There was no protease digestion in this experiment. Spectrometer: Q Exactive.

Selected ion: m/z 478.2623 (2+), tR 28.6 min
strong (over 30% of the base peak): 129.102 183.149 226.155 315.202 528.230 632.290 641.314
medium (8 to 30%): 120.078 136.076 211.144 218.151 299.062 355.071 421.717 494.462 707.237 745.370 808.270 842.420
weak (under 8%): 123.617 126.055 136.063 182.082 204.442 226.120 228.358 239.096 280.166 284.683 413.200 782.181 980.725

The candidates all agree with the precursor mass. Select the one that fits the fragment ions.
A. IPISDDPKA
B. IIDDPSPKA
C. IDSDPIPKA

A; IPISDDPKA. Match counts for b and y ions: 8 for A, 5 for B and 6 for C.

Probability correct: 99%
Peak annotations: a2+ (183.149), b2+ (211.144), y2+ (218.151), internal PK (226.155), y3+ (315.202), y4-NH3+ (413.200), y8++ (421.717), y5-NH3+ (528.230), y6+ (632.290), b6+ (641.314), y7+ (745.370), y8+ (842.420)